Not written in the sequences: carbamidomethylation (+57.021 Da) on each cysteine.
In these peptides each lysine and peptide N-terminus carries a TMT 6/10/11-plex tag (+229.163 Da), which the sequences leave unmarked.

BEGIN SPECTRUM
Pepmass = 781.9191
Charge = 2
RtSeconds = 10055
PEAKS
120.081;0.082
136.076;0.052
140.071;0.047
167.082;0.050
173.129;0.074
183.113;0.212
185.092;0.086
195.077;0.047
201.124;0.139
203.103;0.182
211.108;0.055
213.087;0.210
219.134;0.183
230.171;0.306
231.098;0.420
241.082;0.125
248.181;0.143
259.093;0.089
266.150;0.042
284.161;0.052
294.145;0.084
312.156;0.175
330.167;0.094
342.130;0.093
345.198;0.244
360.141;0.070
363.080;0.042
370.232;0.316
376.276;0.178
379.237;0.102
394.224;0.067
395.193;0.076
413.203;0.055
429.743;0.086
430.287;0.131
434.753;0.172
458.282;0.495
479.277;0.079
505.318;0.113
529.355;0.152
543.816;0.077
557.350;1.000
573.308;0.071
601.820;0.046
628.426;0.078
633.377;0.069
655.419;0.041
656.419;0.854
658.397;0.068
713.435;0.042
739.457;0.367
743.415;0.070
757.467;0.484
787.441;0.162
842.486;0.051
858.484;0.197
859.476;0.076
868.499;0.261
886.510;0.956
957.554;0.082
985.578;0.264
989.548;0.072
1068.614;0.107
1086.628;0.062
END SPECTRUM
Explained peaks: 219.134 -> y2, 345.198 -> b1, 458.282 -> b2, 557.350 -> b3, 656.419 -> b4, 757.467 -> b5, 886.510 -> b6, 985.578 -> b7, 1086.628 -> b8, 201.124 -> y2-H2O, 330.167 -> y3-H2O, 739.457 -> b5-H2O, 868.499 -> b6-H2O, 1068.614 -> b8-H2O, 430.287 -> a2, 529.355 -> a3, 628.426 -> a4, 203.103 -> internal-TE-CO, 213.087 -> internal-TE-H2O, 231.098 -> internal-TE, 241.082 -> internal-EE-H2O, 259.093 -> internal-EE, 342.130 -> internal-TEE-H2O, 360.141 -> internal-TEE, 230.171 -> cleaved tag
Possible identities: {"DLVVTEVTEETV": 0.99}
Mods: only the fixed ones; Monoisotopic mass: 1561.8290 Da; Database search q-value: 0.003; Species: Homo sapiens; Measured neutral mass: 1561.824 Da; Cleavage: one end was not made by the enzyme

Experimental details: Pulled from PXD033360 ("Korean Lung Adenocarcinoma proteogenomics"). The sample was taken from Homo sapiens. Cryo-pulverized tissue lysed in 8 M urea, reduced, alkylated, LysC/trypsin digested, TMT 10-plex labelled, high-pH reversed-phase fractionated (24 fractions), nanoLC C18 50 cm, 180 min gradient, Q Exactive DDA HCD. Proteins were subjected to digestion with trypsin. The peptide ions were fragmented by HCD; the mass spectrometer was Q Exactive.